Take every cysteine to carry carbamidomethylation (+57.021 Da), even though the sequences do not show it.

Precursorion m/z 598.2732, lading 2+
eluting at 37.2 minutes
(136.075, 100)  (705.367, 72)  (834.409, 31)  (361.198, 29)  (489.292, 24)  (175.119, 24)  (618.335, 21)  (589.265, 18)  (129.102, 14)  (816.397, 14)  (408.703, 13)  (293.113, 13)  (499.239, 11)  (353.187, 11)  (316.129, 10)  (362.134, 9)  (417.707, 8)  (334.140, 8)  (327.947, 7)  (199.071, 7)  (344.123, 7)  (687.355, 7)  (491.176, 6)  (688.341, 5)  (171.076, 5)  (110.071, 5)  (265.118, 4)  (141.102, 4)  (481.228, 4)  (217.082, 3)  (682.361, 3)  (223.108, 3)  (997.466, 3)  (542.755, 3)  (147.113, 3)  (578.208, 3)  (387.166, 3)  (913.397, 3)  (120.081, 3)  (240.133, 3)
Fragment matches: 175.119 y1 +R, 361.198 y2 +W, 489.292 y3 +K, 618.335 y4 +E, 705.367 y5 +S, 353.187 y5++, 834.409 y6 +E, 417.707 y6++, 997.466 y7 +Y, 499.239 y7++, 542.755 y8++ +S, 199.071 b2 +[Gln->pyro-Glu]-QS, 362.134 b3 +Y, 491.176 b4 +E, 578.208 b5 +S, 687.355 y5-H2O, 688.341 y5-NH3, 816.397 y6-H2O, 408.703 y6-H2O++, 344.123 b3-H2O, 171.076 a2, 334.140 a3, 589.265 precursor-H2O++, 217.082 internal-ES, 265.118 internal-YE-CO, 293.113 internal-YE, 136.075 Y immonium
Peptide: [Gln->pyro-Glu]-QSYESEKWR (high)
Modifications: cyclisation to pyroglutamate on the N-terminus
Elemental formula: C53H74N14O18
Mass error: +1.1 ppm
Explained intensity: 88%
Backbone bonds with an ion: 8 of 8
Measured neutral mass: 1194.532 Da

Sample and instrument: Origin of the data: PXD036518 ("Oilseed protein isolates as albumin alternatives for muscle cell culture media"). Recorded for this sample: organism: Brassica napus; material: rapeseed protein isolate; extract: alkaline extraction, acid precipitation, soluble at pH 7.2, ultrafiltration 3 kDa. Digestion protease: trypsin. Fragmentation by HCD; spectra measured on Orbitrap Exploris 480.